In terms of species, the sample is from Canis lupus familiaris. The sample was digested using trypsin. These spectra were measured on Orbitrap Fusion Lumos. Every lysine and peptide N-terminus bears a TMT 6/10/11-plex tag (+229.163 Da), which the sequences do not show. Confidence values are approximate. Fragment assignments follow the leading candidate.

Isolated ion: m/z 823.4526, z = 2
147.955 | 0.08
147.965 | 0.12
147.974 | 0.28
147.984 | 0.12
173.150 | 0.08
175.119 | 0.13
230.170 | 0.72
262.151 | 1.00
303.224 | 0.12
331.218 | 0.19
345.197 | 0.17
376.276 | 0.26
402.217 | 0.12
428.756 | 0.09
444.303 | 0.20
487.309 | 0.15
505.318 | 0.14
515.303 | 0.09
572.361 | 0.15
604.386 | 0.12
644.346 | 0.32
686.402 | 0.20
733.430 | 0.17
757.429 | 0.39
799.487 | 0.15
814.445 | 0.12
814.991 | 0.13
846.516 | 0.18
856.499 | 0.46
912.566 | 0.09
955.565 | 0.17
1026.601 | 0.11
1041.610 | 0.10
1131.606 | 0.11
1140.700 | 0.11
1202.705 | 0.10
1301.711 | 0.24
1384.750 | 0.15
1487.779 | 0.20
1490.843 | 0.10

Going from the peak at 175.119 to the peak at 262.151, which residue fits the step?
A difference of 87.032 is observed; it matches serine (S), residue mass 87.032.

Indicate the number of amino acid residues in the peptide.
The peptide has 14 residues.

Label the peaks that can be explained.
y1 = 175.119, whole tag = 230.170, y2 = 262.151, b1 = 345.197, b2 = 402.217, a3 = 487.309, b3 = 515.303, b4 = 644.346, b5 = 757.429, precursor-H2O++ = 814.445, b6 = 856.499, b7 = 955.565, b8 = 1026.601, y11 = 1131.606, y13 = 1301.711, b12 = 1384.750

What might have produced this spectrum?
DGIELVVASVGDSR
Confidence: 99%

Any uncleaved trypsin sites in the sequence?
None.